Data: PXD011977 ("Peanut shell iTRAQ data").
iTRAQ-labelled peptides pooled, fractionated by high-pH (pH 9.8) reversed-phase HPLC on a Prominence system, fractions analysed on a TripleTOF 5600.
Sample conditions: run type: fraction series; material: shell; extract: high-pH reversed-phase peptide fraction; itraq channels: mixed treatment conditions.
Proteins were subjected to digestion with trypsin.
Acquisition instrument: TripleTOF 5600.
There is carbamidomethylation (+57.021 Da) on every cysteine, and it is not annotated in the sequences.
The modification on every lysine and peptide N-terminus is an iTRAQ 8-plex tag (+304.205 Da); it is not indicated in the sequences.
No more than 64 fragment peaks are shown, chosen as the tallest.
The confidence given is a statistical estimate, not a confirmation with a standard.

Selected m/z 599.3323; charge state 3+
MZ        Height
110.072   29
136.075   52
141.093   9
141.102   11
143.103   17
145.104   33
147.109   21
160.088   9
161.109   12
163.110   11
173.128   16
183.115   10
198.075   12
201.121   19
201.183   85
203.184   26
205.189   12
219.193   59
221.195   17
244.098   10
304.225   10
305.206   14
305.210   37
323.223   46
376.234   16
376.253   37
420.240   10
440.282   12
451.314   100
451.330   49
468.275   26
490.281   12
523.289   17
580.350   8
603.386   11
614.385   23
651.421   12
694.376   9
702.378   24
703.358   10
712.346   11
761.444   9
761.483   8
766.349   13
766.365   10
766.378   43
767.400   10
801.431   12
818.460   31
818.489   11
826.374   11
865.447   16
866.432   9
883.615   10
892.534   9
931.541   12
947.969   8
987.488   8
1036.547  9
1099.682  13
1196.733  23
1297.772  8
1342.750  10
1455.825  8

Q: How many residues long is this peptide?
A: The peptide is 10 residues long.

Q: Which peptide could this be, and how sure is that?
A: AM[Oxidation]QDVIGFYK (confidence 0.99)

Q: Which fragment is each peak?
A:
136.08  Y immonium
305.21  whole tag
376.25  b1+
451.31  y1+
523.29  b2+
614.39  y2+
761.44  y3+
766.37  b4+
801.43  y4-NH3+
818.46  y4+
865.45  b5+
931.54  y5+

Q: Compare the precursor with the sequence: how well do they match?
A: The mass error is -2.7 ppm, as the calculated m/z is 599.3339.

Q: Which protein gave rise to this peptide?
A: Aminotransferase class I/classII large domain-containing protein (Ahy_A02g005786, A0A445E7W0), residues 554 to 563; number of other genes with the same peptide: 1.

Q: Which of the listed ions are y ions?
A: y1, y2, y3, y4 and y5.

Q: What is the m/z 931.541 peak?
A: The ion at m/z 931.541 is y5+, corresponding to the last 5 residues (IGFYK), charge 1+.